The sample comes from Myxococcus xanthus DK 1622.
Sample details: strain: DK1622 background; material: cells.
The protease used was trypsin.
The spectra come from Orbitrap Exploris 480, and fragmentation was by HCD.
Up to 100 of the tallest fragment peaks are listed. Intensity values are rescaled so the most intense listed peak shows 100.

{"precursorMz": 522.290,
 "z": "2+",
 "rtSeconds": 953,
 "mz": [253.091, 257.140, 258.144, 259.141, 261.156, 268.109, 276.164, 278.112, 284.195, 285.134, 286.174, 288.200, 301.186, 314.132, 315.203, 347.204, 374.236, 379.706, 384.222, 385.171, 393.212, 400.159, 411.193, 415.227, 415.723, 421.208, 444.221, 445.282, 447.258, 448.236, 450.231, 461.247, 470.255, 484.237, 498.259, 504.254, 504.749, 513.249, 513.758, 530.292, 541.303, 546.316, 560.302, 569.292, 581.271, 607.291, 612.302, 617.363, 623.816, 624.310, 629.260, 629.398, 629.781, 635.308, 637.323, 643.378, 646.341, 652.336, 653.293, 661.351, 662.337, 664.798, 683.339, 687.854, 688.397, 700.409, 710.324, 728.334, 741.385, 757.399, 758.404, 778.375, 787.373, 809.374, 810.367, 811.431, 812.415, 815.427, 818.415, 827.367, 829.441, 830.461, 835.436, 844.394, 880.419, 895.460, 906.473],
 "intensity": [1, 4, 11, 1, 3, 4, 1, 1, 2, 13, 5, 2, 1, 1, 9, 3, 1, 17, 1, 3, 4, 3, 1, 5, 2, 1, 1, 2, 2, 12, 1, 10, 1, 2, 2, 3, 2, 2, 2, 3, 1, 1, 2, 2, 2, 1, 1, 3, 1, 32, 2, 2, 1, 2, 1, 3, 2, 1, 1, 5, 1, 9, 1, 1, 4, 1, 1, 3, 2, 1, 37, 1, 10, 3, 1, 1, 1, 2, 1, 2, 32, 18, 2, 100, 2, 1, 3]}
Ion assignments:
- 758.404: y7
- 829.441: y8
- 379.706: y7²⁺
- 661.351: y6
- 415.227: y8²⁺
- 286.174: b3
- 385.171: internal-APTD
- 261.156: y2
- 498.259: internal-PTDAI
- 445.282: y4
- 560.302: y5
- 741.385: y7-NH3
- 314.132: internal-PTD
- 612.302: internal-PTDAIN
- 652.336: b7-H2O
- 812.415: y8-NH3
- 811.431: y8-H2O
- 374.236: y3
Leading candidate: TIAPTDAINK
Probability correct: 99%
Mods: none; Intensity explained: 27%; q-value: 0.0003; From protein: acetyl-CoA C-acetyltransferase (MXAN_3791, Q1D5V0); Location: 291-300; Order taken from the database: T1-I2, N9-K10